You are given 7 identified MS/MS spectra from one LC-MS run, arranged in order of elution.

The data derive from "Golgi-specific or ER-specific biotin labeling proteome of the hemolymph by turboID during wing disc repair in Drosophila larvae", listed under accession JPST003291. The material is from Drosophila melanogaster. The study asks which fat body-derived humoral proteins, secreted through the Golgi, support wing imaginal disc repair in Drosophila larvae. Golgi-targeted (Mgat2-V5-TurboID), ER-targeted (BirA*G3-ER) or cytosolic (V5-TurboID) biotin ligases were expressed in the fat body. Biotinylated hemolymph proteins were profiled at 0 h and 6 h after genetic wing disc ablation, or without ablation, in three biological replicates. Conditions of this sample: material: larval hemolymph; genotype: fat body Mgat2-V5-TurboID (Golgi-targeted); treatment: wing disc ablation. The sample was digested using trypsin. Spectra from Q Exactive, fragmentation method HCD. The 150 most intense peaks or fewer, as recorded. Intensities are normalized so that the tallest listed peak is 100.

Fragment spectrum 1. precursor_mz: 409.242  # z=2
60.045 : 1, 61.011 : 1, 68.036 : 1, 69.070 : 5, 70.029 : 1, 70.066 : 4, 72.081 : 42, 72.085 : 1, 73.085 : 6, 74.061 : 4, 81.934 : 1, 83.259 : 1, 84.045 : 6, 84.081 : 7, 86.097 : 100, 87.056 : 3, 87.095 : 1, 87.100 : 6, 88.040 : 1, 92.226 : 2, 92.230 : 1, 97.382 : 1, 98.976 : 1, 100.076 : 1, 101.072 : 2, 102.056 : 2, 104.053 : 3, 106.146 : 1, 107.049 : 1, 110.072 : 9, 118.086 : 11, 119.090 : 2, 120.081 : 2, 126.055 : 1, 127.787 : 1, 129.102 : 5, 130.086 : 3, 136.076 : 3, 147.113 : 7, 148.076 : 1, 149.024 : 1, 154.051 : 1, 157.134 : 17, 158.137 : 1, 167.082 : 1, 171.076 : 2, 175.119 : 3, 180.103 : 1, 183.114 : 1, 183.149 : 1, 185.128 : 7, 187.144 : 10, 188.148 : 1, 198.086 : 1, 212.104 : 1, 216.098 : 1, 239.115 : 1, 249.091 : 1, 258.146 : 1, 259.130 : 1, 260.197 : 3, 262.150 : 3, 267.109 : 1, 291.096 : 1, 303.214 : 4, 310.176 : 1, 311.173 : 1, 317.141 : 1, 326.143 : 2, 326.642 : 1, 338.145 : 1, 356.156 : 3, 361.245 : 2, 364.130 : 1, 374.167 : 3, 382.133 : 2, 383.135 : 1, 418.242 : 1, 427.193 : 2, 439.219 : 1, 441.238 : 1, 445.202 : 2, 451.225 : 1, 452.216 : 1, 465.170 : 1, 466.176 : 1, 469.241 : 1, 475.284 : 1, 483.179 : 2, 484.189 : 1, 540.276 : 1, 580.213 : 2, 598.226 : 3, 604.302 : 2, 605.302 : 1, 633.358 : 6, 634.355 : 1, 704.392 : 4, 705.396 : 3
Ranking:
* IAGTNTIK: fairly confident, 90%
Chemical formula: C35H64N10O12; Share of listed intensity explained: 50%; Organism: Drosophila melanogaster; Cleavage: one end was not made by the enzyme
Labelled peaks: 74.061 immonium T, 84.081 immonium K-NH3, 86.097 immonium L/I, 87.056 immonium N, 87.100 immonium L/I isotope, 129.102 y1-H2O, 130.086 y1-NH3, 147.113 y1, 157.134 a2, 158.137 a2 isotope, 185.128 b2, 198.086 int(TN-H2O), 216.098 int(TN), 260.197 y2, 361.245 y3, 374.167 int(GTNT), 475.284 y4, 540.276 b6-H2O, 633.358 y6, 704.392 y7, 705.396 y7 isotope

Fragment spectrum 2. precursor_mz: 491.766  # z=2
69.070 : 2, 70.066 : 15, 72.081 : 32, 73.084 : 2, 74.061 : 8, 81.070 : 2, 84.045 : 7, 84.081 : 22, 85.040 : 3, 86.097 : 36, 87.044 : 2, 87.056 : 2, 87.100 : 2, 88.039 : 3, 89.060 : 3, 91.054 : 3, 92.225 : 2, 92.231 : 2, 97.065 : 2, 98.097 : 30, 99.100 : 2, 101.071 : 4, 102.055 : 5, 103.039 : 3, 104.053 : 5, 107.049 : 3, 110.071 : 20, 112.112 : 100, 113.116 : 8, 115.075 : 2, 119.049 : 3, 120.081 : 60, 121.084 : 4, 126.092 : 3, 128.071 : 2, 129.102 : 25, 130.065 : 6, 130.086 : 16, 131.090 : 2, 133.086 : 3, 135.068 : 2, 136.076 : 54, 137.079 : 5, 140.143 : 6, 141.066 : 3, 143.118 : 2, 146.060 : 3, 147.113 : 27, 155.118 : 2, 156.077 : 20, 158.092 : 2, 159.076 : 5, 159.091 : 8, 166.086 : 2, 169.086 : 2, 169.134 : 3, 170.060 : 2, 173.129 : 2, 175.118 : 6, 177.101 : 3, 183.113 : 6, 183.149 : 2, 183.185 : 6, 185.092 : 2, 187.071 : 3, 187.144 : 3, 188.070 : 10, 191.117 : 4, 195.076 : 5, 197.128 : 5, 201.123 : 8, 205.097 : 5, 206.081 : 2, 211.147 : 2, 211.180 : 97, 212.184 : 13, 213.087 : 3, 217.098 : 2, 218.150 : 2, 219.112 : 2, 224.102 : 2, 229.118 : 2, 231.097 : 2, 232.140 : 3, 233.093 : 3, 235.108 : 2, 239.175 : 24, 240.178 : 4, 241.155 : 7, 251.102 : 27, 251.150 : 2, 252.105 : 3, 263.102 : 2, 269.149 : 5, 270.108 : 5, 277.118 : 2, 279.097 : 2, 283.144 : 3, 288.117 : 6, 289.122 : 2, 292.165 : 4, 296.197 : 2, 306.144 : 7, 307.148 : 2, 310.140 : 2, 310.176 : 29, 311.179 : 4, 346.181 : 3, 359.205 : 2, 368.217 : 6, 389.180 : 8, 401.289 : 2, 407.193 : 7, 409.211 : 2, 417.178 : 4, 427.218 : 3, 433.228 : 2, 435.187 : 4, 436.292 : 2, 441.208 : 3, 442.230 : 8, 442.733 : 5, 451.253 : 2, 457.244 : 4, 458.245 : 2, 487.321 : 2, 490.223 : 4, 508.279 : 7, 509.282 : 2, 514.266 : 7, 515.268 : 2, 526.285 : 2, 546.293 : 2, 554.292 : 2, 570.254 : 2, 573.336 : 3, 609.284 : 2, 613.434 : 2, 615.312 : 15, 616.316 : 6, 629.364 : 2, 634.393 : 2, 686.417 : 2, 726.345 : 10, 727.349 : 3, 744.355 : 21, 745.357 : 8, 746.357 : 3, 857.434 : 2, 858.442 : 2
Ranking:
* (+26.02)-VLETGFYK: fairly confident, 85%
Share of listed intensity explained: 59%; Organism: Drosophila melanogaster
Labelled peaks: 72.081 immonium V, 73.084 immonium V isotope, 74.061 immonium T, 84.045 immonium E-H2O, 84.081 immonium K-NH3, 86.097 immonium L/I, 87.100 immonium L/I isotope, 98.097 a1, 99.100 a1 isotope, 102.055 immonium E, 120.081 immonium F, 121.084 immonium F isotope, 126.092 b1, 129.102 y1-H2O, 130.086 y1-NH3, 131.090 y1-NH3 isotope, 136.076 immonium Y, 137.079 immonium Y isotope, 141.066 int(TG-H2O), 147.113 y1, 159.076 int(TG), 177.101 int(GF-CO), 205.097 int(GF), 211.180 a2, 212.184 a2 isotope, 213.087 int(ET-H2O), 231.097 int(ET), 239.175 b2, 240.178 b2 isotope, 270.108 int(ETG-H2O), 288.117 int(ETG), 289.122 int(ETG) isotope, 292.165 y2-H2O, 306.144 int(TGF), 307.148 int(TGF) isotope, 310.176 y2, 311.179 y2 isotope, 368.217 b3, 435.187 int(ETGF), 451.253 b4-H2O, 457.244 y3, 458.245 y3 isotope, 508.279 b5-H2O, 509.282 b5-H2O isotope, 514.266 y4, 515.268 y4 isotope, 526.285 b5, 615.312 y5, 616.316 y5 isotope, 726.345 y6-H2O, 727.349 y6-H2O isotope, 744.355 y6, 745.357 y6 isotope, 746.357 y6 2nd isotope, 857.434 y7, 858.442 y7 isotope

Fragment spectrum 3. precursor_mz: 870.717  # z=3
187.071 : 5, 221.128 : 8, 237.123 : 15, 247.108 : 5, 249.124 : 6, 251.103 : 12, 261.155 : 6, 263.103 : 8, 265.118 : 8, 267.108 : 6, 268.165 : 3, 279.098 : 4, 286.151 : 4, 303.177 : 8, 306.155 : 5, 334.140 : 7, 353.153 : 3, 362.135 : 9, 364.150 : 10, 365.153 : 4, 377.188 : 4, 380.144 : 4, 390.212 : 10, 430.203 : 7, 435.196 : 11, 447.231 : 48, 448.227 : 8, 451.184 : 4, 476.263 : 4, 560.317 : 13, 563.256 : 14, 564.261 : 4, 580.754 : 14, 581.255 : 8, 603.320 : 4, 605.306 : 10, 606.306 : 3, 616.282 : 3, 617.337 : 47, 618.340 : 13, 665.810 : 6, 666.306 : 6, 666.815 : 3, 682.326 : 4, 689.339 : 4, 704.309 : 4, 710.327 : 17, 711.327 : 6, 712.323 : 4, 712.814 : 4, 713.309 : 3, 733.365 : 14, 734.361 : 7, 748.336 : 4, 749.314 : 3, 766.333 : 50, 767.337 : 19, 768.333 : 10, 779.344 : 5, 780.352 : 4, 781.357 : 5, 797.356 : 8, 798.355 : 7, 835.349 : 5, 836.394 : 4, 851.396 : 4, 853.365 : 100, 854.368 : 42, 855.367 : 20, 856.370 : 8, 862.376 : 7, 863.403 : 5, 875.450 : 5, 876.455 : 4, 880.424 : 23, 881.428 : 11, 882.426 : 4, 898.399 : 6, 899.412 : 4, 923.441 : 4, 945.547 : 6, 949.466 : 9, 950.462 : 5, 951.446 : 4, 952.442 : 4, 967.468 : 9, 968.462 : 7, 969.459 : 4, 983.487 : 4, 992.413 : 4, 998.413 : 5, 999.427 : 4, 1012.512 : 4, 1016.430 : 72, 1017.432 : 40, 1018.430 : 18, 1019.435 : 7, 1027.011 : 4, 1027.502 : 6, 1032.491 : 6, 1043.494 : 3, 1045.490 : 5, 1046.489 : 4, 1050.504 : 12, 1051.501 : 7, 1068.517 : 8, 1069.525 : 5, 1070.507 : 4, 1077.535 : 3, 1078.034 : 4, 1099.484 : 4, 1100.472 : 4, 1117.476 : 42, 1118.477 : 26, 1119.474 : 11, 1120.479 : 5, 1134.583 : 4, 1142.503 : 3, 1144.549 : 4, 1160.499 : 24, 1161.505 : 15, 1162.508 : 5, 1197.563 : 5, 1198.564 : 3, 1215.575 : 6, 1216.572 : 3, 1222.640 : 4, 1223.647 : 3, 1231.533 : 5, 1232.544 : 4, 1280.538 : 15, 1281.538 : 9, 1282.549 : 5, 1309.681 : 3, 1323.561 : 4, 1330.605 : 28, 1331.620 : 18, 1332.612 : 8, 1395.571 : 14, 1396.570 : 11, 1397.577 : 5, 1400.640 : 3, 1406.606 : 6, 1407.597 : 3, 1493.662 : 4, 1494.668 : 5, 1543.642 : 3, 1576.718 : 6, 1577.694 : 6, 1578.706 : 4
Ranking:
* VAPAHEQFSTFDYTYSC[+45.9877]GIGSGAR: fairly confident, 90%
Organism: Drosophila melanogaster
Labelled peaks: 221.128 int(TF-CO), 237.123 int(YT-CO), 247.108 int(YT-H2O), 249.124 int(TF), 251.103 int(YS), 263.103 int(FD), 265.118 int(YT), 267.108 int(HE), 268.165 b3, 279.098 int(DY), 286.151 y3-NH3, 303.177 y3, 306.155 int(PAH), 362.135 int(DYT-H2O), 364.150 int(TFD), 365.153 int(TFD) isotope, 380.144 int(DYT), 390.212 y4, 430.203 y5-NH3, 435.196 int(PAHE), 447.231 y5, 451.184 int(STFD), 476.263 b5, 560.317 y6, 563.256 int(PAHEQ), 564.261 int(PAHEQ) isotope, 605.306 b6, 606.306 b6 isotope, 617.337 y7, 618.340 y7 isotope, 665.810 b12++, 666.306 b12++ isotope, 710.327 int(PAHEQF), 711.327 int(PAHEQF) isotope, 733.365 b7, 749.314 y8-NH3, 766.333 y8, 767.337 y8 isotope, 768.333 y8 2nd isotope, 835.349 y9-H2O, 853.365 y9, 854.368 y9 isotope, 855.367 y9 2nd isotope, 856.370 y9 3rd isotope, 863.403 b8-NH3, 880.424 b8, 881.428 b8 isotope, 882.426 b8 2nd isotope, 949.466 b9-H2O, 950.462 b9-H2O isotope, 967.468 b9, 998.413 y10-H2O, 1016.430 y10, 1017.432 y10 isotope, 1018.430 y10 2nd isotope, 1019.435 y10 3rd isotope, 1050.504 b10-H2O, 1051.501 b10-H2O isotope, 1068.517 b10, 1069.525 b10 isotope, 1117.476 y11, 1118.477 y11 isotope, 1119.474 y11 2nd isotope, 1120.479 y11 3rd isotope, 1197.563 b11-H2O, 1198.564 b11-H2O isotope, 1215.575 b11, 1216.572 b11 isotope, 1280.538 y12, 1281.538 y12 isotope, 1282.549 y12 2nd isotope, 1330.605 b12, 1331.620 b12 isotope, 1332.612 b12 2nd isotope, 1395.571 y13, 1396.570 y13 isotope, 1397.577 y13 2nd isotope, 1493.662 b13, 1494.668 b13 isotope, 1576.718 b14-H2O, 1577.694 b14-NH3, 1578.706 b14-NH3 isotope

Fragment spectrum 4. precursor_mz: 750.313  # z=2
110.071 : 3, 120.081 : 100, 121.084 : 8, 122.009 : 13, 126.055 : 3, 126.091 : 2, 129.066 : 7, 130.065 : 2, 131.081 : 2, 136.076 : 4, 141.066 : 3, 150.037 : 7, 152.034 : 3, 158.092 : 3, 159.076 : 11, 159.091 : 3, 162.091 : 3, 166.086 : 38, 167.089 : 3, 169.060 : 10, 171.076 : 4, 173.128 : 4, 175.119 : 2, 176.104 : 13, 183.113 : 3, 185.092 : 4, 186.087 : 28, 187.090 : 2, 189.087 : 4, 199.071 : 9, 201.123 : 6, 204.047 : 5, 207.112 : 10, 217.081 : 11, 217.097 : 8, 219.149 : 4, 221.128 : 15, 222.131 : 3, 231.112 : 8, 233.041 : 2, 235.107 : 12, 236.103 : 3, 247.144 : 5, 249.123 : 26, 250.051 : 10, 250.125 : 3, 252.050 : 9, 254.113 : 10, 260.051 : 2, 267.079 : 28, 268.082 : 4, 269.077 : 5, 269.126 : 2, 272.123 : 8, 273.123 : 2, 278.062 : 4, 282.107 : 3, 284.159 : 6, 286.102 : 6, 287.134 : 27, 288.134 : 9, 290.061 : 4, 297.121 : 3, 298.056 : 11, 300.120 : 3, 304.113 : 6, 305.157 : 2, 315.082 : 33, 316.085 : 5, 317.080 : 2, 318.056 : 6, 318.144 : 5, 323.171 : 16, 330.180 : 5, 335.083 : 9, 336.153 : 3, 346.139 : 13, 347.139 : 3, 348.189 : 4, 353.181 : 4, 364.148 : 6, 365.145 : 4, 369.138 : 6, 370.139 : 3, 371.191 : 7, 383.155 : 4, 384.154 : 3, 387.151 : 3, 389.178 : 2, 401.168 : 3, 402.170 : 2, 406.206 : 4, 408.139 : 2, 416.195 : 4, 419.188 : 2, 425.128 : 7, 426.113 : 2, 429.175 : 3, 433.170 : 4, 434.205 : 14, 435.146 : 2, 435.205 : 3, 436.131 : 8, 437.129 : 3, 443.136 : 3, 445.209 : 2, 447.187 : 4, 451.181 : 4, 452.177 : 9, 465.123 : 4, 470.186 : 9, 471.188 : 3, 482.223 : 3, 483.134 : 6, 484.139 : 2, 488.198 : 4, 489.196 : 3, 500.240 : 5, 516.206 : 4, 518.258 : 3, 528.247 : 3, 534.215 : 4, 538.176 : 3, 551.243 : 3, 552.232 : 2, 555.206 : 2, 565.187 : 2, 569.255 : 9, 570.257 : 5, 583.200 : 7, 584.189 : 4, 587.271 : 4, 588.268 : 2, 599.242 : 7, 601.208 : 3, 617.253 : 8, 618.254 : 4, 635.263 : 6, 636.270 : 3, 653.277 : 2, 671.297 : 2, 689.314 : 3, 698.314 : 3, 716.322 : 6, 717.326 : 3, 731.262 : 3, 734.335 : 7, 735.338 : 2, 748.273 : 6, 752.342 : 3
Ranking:
* FSESTTVFTGQC[+45.9877]F: fairly confident, 90%
Organism: Gallus gallus
Labelled peaks: 120.081 immonium F, 121.084 immonium F isotope, 166.086 y1, 167.089 y1 isotope, 207.112 a2, 217.097 b2-H2O, 235.107 b2, 286.102 int(SES-H2O), 287.134 int(TGQ), 288.134 int(TGQ) isotope, 304.113 int(SES), 315.082 y2, 316.085 y2 isotope, 330.180 int(TVF-H2O), 335.083 int(GQC[+45.9877]), 336.153 a3, 346.139 b3-H2O, 347.139 b3-H2O isotope, 348.189 int(TVF), 364.148 b3, 425.128 y3-H2O, 426.113 y3-NH3, 433.170 b4-H2O, 434.205 int(FTGQ), 435.205 int(FTGQ) isotope, 436.131 int(TGQC[+45.9877]), 443.136 y3, 451.181 b4, 483.134 y4-NH3, 484.139 y4-NH3 isotope, 534.215 b5-H2O, 552.232 b5, 583.200 y5-H2O, 584.189 y5-NH3, 601.208 y5, 635.263 b6-H2O, 636.270 b6-H2O isotope, 653.277 b6, 734.335 b7-H2O, 735.338 b7-H2O isotope, 748.273 y6, 752.342 b7

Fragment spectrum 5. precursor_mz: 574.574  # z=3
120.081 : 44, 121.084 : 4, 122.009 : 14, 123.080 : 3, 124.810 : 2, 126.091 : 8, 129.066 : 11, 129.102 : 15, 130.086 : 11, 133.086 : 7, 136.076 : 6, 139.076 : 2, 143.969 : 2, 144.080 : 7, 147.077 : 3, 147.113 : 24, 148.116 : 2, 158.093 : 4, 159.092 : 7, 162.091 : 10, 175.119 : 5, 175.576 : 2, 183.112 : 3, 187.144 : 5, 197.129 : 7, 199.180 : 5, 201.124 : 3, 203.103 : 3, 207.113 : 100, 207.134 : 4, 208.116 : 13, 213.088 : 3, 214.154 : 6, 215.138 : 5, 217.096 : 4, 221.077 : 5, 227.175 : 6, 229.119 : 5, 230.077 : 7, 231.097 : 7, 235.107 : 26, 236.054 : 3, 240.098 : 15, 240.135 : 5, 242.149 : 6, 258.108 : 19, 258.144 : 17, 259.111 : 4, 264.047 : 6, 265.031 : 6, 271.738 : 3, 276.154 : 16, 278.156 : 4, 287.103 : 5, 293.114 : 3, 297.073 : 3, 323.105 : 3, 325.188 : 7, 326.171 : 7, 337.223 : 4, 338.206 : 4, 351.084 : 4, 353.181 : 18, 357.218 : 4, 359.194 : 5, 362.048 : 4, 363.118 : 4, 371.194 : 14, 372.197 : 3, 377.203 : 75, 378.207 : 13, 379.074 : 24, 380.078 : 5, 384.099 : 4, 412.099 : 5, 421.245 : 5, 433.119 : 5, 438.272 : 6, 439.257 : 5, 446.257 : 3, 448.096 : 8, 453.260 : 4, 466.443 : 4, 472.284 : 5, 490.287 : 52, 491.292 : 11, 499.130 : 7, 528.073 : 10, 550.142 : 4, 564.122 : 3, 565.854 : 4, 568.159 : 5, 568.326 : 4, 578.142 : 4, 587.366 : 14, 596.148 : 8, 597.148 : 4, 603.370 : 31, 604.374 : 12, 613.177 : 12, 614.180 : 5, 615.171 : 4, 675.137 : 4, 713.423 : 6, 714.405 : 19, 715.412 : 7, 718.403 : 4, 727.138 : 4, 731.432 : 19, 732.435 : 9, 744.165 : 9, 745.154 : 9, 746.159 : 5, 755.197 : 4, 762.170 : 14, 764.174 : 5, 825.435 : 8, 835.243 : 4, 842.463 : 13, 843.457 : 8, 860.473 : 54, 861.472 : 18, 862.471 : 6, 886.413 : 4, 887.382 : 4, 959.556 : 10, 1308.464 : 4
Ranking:
* SFC[+45.9877]DNC[+45.9877]VEQIITEK selected as M+1: fairly confident, 90%
Labelled peaks: 120.081 immonium F, 121.084 immonium F isotope, 129.102 y1-H2O, 130.086 y1-NH3, 147.113 y1, 148.116 y1 isotope, 187.144 int(IT-CO), 197.129 int(IT-H2O), 199.180 int(II-CO), 201.124 int(VE-CO), 203.103 int(TE-CO), 207.113 a2, 208.116 a2 isotope, 213.088 int(TE-H2O), 214.154 int(QI-CO), 215.138 int(IT), 217.096 b2-H2O, 227.175 int(II), 229.119 int(VE), 230.077 int(DN), 231.097 int(TE), 235.107 b2, 236.054 int(NC[+45.9877]-CO), 240.098 int(EQ-H2O), 242.149 int(QI), 258.108 int(EQ), 258.144 y2-H2O, 259.111 int(EQ) isotope, 264.047 int(NC[+45.9877]), 265.031 int(C[+45.9877]D), 276.154 y2, 297.073 int(FC[+45.9877]), 353.181 int(EQI-H2O), 357.218 y6-H2O++, 359.194 y3-H2O, 363.118 int(NC[+45.9877]V), 371.194 int(EQI), 372.197 int(EQI) isotope, 377.203 y3, 378.207 y3 isotope, 379.074 int(C[+45.9877]DN), 380.078 int(C[+45.9877]DN) isotope, 384.099 b3, 412.099 int(FC[+45.9877]D), 472.284 y4-H2O, 490.287 y4, 491.292 y4 isotope, 499.130 b4, 528.073 int(C[+45.9877]DNC[+45.9877]), 596.148 b5-NH3, 597.148 b5-NH3 isotope, 603.370 y5, 604.374 y5 isotope, 613.177 b5, 614.180 b5 isotope, 713.423 y6-H2O, 714.405 y6-NH3, 715.412 y6-NH3 isotope, 731.432 y6, 732.435 y6 isotope, 744.165 b6-H2O, 745.154 b6-NH3, 746.159 b6-NH3 isotope, 762.170 b6, 842.463 y7-H2O, 860.473 y7, 861.472 y7 isotope, 862.471 y7 2nd isotope, 959.556 y8

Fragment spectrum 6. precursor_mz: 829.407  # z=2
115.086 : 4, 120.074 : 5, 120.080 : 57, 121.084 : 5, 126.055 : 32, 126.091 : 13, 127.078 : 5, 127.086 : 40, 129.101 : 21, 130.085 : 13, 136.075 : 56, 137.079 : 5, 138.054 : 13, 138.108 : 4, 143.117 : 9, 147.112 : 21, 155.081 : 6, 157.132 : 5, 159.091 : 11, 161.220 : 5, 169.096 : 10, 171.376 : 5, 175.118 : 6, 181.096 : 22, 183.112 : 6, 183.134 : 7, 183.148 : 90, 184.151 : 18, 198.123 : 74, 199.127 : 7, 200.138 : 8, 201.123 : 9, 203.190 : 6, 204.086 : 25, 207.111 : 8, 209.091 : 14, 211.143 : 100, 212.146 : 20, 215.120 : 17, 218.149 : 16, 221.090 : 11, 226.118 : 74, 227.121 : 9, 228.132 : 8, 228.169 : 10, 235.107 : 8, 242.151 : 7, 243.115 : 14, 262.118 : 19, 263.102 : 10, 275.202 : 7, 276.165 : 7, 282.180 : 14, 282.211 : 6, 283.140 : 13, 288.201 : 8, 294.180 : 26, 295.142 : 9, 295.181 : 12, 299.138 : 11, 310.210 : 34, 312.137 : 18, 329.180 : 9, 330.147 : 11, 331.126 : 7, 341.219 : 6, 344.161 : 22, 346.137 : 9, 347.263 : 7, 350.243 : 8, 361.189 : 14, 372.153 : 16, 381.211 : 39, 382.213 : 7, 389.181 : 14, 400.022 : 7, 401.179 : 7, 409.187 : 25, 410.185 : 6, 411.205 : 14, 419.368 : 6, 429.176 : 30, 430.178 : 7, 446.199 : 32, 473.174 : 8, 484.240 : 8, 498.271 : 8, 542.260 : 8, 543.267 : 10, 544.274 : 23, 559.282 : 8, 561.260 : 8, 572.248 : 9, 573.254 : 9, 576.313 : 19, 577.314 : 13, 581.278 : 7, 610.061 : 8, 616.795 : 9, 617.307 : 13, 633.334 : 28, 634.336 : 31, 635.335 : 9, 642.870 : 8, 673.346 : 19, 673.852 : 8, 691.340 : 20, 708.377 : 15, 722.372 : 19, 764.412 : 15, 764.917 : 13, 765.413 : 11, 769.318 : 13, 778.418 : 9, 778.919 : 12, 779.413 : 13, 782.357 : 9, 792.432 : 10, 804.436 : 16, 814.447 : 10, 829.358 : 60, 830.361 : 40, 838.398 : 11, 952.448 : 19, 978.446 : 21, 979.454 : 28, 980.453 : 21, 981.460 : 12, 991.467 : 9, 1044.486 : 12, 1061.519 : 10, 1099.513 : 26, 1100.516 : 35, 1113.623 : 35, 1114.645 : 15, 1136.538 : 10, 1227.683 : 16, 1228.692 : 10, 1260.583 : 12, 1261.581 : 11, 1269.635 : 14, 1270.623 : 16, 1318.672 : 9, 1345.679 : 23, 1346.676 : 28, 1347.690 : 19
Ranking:
* (+26.02)-QAYGLFNFFYYAK: fairly confident, 85%
Share of listed intensity explained: 34%
Labelled peaks: 120.080 immonium F, 121.084 immonium F isotope, 127.086 a1, 129.101 y1-H2O, 130.085 y1-NH3, 136.075 immonium Y, 137.079 immonium Y isotope, 147.112 y1, 155.081 b1, 198.123 a2, 199.127 a2 isotope, 200.138 y2-H2O, 201.123 y2-NH3, 209.091 b2-NH3, 218.149 y2, 226.118 b2, 227.121 b2 isotope, 361.189 a3, 372.153 b3-NH3, 381.211 y3, 382.213 y3 isotope, 389.181 b3, 409.187 int(FNF), 429.176 b4-NH3, 430.178 b4-NH3 isotope, 446.199 b4, 542.260 b5-NH3, 544.274 y4, 559.282 b5, 572.248 int(NFFY), 691.340 y5, 838.398 y6, 952.448 y7, 1099.513 y8, 1100.516 y8 isotope, 1260.583 b10-NH3, 1261.581 b10-NH3 isotope, 1269.635 y10

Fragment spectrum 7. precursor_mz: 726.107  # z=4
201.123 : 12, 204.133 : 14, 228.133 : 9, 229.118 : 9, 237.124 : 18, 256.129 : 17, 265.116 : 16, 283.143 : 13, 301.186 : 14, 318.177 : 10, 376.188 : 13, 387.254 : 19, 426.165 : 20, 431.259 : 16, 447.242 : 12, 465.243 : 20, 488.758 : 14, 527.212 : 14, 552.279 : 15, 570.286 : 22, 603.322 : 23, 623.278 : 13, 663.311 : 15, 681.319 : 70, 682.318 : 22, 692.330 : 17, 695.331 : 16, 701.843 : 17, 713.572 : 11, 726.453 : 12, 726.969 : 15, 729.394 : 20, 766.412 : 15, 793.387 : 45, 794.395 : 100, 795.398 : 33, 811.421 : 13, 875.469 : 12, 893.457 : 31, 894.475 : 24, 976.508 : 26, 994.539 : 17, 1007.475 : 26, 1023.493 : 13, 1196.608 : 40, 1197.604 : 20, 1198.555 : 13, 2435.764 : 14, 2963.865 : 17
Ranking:
* HVEVSELVTYFDLVDFDVTNM(+15.99)LNGK selected as M+1: confident, 99%
Chemical formula: C130H198N30O43S; Share of listed intensity explained: 64%; Organism: Drosophila melanogaster
Labelled peaks: 201.123 int(VT), 204.133 y2, 228.133 int(LN), 229.118 int(VE), 237.124 int(TY-CO), 265.116 int(TY), 318.177 y3, 376.188 int(FDL), 426.165 int(YFD), 431.259 y4, 447.242 b8++, 465.243 b4, 488.758 b9-H2O++, 527.212 int(TYFD), 552.279 b5, 570.286 b10-H2O++, 663.311 b6-H2O, 681.319 b6, 682.318 b6 isotope, 692.330 y6, 793.387 y7, 794.395 b7, 795.398 b7 isotope, 875.469 b8-H2O, 893.457 b8, 976.508 b9-H2O, 994.539 b9, 1007.475 y9